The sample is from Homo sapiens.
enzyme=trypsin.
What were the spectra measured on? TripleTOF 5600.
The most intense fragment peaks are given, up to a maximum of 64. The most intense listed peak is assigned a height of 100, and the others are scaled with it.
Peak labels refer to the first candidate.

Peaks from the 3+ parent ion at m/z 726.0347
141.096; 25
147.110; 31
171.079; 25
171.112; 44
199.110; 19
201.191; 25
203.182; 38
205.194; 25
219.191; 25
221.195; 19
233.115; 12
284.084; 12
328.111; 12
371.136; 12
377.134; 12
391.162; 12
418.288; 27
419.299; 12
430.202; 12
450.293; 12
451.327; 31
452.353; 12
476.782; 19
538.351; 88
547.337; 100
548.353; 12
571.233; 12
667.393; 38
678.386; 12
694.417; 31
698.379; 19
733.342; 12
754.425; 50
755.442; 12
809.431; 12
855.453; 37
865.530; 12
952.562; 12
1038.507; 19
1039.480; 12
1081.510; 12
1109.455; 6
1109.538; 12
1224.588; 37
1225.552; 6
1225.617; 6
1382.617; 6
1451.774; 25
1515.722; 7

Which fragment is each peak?
y1 = 451.33, y2 = 538.35, b2 = 547.34, y3 = 667.39, b3 = 694.42, y11-NH3^2 = 733.34, y4 = 754.43, b4 = 809.43, b6 = 1038.51, b7 = 1109.54, b8 = 1224.59

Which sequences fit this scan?
[iTRAQ8plex]-IEFDNDADPTSESK[iTRAQ8plex] (99%)

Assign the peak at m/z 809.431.
m/z 809.431 is identified as b4, representing the first 4 residues (IEFD), charge 1+.

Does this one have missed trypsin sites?
The peptide contains none.